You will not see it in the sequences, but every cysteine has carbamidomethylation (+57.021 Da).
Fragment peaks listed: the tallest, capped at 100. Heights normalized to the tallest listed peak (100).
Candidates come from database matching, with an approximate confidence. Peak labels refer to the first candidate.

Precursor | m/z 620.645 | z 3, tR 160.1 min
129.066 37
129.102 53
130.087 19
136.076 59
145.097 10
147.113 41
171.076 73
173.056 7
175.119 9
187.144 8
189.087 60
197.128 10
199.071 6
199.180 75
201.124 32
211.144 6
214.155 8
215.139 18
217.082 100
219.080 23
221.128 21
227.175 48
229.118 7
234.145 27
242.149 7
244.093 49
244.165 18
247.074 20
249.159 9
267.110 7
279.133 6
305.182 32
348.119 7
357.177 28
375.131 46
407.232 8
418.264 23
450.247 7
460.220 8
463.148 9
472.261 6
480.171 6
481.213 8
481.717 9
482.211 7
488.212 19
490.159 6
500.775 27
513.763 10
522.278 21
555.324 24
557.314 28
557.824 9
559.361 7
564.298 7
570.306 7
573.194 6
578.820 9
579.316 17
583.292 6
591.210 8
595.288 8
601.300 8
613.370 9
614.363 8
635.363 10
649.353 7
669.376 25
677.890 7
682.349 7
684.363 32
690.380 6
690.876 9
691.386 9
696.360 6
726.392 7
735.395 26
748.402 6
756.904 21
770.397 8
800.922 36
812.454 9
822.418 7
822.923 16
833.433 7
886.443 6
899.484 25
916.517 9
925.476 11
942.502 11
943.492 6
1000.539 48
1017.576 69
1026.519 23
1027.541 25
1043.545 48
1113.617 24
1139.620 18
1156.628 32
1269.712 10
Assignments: [(147.11, "y1"), (234.15, "y2"), (305.18, "y3"), (418.26, "y4"), (555.32, "y5"), (684.36, "y6"), (812.45, "y7"), (899.48, "y8"), (450.25, "y8(2+)"), (1000.54, "y9"), (500.78, "y9(2+)"), (1113.62, "y10"), (557.31, "y10(2+)"), (677.89, "y12(2+)"), (735.40, "y13(2+)"), (800.92, "y14(2+)"), (129.10, "y1-H2O"), (130.09, "y1-NH3"), (201.12, "y4-NH3(2+)"), (669.38, "y12-NH3(2+)"), (726.39, "y13-H2O(2+)"), (357.18, "internal DQI"), (375.13, "internal MDQ"), (488.21, "internal MDQI"), (490.16, "internal DMDQ")]
Best match: [Carbamyl]-TDMDQIITSKEHLASK
Estimated confidence: fair, 65%
Alternative assignments: TDMDQIITSK[Carbamyl]EHLASK (speculative, 30%)
From protein: Protein Niban 2 (NIBAN2, Q96TA1) | Protein positions: 307-322 | Protein's organism: Homo sapiens

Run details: The material is from Homo sapiens. Recorded for this sample: strain: LoVo. Enzymatic digestion was performed using trypsin. Fragmentation technique: HCD.